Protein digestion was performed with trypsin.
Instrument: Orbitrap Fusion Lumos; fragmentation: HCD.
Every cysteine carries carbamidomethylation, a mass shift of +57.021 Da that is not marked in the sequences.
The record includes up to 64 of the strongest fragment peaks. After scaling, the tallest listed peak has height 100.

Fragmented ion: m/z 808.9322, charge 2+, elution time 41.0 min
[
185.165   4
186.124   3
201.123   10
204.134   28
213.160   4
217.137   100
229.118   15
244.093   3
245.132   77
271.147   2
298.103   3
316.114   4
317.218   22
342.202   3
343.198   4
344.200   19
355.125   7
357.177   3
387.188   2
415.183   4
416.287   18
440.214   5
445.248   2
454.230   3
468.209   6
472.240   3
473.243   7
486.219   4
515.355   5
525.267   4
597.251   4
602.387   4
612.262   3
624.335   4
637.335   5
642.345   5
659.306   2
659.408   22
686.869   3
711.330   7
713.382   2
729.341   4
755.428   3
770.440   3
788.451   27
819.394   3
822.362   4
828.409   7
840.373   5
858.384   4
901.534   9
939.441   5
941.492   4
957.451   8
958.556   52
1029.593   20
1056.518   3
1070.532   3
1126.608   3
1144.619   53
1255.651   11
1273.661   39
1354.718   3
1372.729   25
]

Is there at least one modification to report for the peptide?
Yes. To report: deamidation on N5.

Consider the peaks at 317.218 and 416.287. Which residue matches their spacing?
The step is 99.069; valine (V) has residue mass 99.068 and matches it.

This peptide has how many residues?
The peptide is 16 residues long.

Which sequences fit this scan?
MIVEN[Deamidated]AGLEGSVVIGK [99%]

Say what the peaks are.
185.165	int IV-CO
186.124	y2-H2O
201.123	int VE-CO
204.134	y2
213.160	int IV
217.137	a2
229.118	int VE
244.093	int N[Deamidated]AG
245.132	b2
298.103	int EN[Deamidated]A-H2O
316.114	int EN[Deamidated]A
317.218	y3
342.202	int IVE
343.198	int GSVV
344.200	b3
357.177	int N[Deamidated]AGL
387.188	int LEGS
415.183	int VEN[Deamidated]A
416.287	y4
445.248	a4
473.243	b4
515.355	y5
602.387	y6
637.335	y13++
659.306	b6
659.408	y7
686.869	y14++
770.440	y8-H2O
788.451	y8
901.534	y9
958.556	y10
1029.593	y11
1126.608	y12-H2O
1144.619	y12
1255.651	y13-H2O
1273.661	y13
1354.718	y14-H2O
1372.729	y14

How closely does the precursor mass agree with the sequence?
A theoretical m/z of 808.9318 puts the error at +0.5 ppm.